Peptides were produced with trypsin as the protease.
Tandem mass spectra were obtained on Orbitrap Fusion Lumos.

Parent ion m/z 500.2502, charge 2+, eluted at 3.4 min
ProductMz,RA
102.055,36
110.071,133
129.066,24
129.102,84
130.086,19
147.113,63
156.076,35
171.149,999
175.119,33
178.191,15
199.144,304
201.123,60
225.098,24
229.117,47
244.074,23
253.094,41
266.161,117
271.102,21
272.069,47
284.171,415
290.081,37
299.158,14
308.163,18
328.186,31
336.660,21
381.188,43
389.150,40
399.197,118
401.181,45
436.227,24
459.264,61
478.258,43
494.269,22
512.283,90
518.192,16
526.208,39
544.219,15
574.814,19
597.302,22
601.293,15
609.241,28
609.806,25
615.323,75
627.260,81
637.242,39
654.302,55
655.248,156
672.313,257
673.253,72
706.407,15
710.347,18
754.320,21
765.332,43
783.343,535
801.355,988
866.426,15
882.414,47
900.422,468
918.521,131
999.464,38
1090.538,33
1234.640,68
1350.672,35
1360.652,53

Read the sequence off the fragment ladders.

Neutral mass 998.486 Da (precursor m/z 500.2502, 2+).

Take water plus a proton (19.018) as the start and read the y series from the C-terminus:
y1 147.113: +128.095 = K
y2 284.171: +137.058 = H
y3 399.197: +115.026 = D
y4 512.283: +113.086 = L/I
y5 672.313: +160.030 = C(+57.02)
y6 801.355: +129.042 = E
y7 900.422: +99.067 = V
Step from the final y ion to the whole peptide (MH+): 99.07 = V

The b series is read from the N-terminus and starts from a proton (1.007):
b2 199.144: +198.137 = a mass that would fit V + V
b3 328.186: +129.042 = E

For the matched peptide, VVEC(+57.02)IDHK, the calculated mass is 998.486 Da. Note that the steps do not separate L from I.

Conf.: secure
Identified fragments: 102.055 is E immonium; 110.071 is H immonium; 129.102 is y1-H2O; 130.086 is y1-NH3; 147.113 is y1; 171.149 is a2; 199.144 is b2; 201.123 is int VE-CO; 225.098 is int DH-CO; 229.117 is int VE; 253.094 is int DH; 266.161 is y2-H2O; 272.069 is int EC(+57.02)-H2O; 284.171 is y2; 290.081 is int EC(+57.02); 328.186 is b3; 336.660 is y5^2+; 381.188 is y3-H2O; 389.150 is int VEC(+57.02); 399.197 is y3; 401.181 is y6^2+; 494.269 is y4-H2O; 512.283 is y4; 518.192 is int EC(+57.02)ID; 526.208 is int C(+57.02)IDH; 654.302 is y5-H2O; 672.313 is y5; 783.343 is y6-H2O; 801.355 is y6; 882.414 is y7-H2O; 900.422 is y7